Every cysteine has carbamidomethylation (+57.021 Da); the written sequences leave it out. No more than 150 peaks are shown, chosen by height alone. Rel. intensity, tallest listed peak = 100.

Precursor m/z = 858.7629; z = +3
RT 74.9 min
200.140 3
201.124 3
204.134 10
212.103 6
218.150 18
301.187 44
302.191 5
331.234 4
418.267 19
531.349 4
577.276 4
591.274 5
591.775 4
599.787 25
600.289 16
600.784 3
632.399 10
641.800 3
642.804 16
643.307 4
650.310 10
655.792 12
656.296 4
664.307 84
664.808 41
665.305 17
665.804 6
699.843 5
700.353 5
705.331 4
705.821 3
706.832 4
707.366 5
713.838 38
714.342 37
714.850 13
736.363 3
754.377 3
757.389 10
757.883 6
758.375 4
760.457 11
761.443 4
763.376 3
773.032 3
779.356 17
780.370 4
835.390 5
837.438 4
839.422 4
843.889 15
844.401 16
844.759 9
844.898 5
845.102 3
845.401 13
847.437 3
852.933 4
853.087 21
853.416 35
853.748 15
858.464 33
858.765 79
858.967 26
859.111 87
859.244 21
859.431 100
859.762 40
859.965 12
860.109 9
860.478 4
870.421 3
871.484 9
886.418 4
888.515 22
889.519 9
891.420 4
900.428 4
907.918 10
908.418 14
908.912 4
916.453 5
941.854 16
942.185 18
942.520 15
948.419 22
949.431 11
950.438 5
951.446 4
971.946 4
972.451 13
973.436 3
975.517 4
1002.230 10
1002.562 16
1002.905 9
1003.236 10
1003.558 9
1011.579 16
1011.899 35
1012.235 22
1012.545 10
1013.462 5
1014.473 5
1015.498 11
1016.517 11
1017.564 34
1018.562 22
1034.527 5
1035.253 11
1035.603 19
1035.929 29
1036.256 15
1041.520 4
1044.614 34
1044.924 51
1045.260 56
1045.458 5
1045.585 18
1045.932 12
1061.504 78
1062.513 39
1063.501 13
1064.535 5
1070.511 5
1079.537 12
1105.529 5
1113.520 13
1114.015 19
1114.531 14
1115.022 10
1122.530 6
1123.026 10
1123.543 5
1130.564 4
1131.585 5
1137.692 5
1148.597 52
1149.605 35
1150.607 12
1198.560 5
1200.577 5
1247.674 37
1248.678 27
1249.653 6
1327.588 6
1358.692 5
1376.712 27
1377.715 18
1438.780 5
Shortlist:
  [Carbamyl]-MNESTRSVLHEVMEQQTLSIAK (prob. 99%)
Modifications: carbamylation on the N-terminus; Error: +3.5 ppm; Bond coverage: 13 of 21; Protein match: DNA replication licensing factor MCM4 (MCM4, P33991); Residues: 579-600
Ion assignments: 200.140 (y2-H2O) | 201.124 (y2-NH3) | 218.150 (y2) | 331.234 (y3) | 418.267 (y4) | 531.349 (y5) | 591.274 (b10-NH3++) | 591.775 (b10-NH3++ M+1) | 599.787 (b10++) | 600.289 (b10++ M+1) | 632.399 (y6) | 655.792 (b11-NH3++) | 656.296 (b11-NH3++ M+1) | 664.307 (b11++) | 664.808 (b11++ M+1) | 665.305 (b11++ M+2) | 665.804 (b11++ M+3) | 705.331 (b12-NH3++) | 713.838 (b12++) | 714.342 (b12++ M+1) | 714.850 (b12++ M+2) | 757.389 (y13++) | 760.457 (y7) | 779.356 (b13++) | 843.889 (b14++) | 853.087 (p-NH3+++) | 853.416 (p-NH3+++ M+1) | 853.748 (p-NH3+++ M+2) | 858.765 (p+++) | 871.484 (y8-NH3) | 888.515 (y8) | 889.519 (y8 M+1) | 907.918 (b15++) | 908.418 (b15++ M+1) | 908.912 (b15++ M+2) | 948.419 (b8) | 971.946 (b16++) | 1013.462 (b17-H2O++) | 1017.564 (y9) | 1018.562 (y9 M+1) | 1061.504 (b9) | 1062.513 (b9 M+1) | 1070.511 (b18-NH3++) | 1113.520 (b19-H2O++) | 1114.015 (b19-H2O++ M+1) | 1122.530 (b19++) | 1123.026 (b19++ M+1) | 1131.585 (y10-NH3) | 1148.597 (y10) | 1149.605 (y10 M+1) | 1150.607 (y10 M+2) | 1198.560 (b10) | 1247.674 (y11) | 1248.678 (y11 M+1) | 1327.588 (b11) | 1358.692 (y12-H2O) | 1376.712 (y12) | 1377.715 (y12 M+1)

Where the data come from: The sample was taken from Homo sapiens. Sample details: strain: U2OS; treatment: untreated; time: 0 h; extract: His10-SUMO-2 conjugate purification (denaturing). Cleaved with trypsin. The fragments were produced by HCD.